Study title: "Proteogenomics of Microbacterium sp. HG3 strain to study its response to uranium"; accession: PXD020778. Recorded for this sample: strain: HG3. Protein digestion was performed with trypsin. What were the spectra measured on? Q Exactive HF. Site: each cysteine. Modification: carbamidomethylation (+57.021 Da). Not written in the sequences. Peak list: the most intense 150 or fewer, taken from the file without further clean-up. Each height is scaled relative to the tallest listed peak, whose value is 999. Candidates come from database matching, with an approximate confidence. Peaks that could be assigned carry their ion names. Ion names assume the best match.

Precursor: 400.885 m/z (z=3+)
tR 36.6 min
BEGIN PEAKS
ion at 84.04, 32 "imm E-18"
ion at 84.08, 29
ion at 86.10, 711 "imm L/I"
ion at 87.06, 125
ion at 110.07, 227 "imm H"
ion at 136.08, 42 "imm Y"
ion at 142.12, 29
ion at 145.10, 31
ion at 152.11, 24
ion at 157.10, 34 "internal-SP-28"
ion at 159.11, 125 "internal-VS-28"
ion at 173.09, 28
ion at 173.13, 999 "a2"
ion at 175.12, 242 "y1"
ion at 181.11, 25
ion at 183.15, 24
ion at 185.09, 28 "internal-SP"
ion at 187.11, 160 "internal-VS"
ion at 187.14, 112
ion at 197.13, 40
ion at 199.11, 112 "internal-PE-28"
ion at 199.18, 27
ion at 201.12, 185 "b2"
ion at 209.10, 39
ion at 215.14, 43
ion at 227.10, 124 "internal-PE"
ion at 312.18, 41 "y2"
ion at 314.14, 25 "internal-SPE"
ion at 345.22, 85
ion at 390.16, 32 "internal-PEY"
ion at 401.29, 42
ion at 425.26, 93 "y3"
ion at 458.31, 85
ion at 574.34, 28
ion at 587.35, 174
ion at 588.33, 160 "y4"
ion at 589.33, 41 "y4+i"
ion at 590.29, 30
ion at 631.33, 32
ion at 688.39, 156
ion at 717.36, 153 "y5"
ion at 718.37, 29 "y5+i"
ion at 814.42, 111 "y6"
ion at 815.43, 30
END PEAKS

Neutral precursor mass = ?
With 1.00728 as the proton mass, (m/z − 1.00728) × 3 = 1199.633 Da.

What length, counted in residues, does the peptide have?
10 residues long.

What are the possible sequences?
  SLVSPEYLHR (0.99)

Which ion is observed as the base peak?
At m/z 173.13: a2, corresponding to the first 2 residues (SL), charge 1+, minus CO.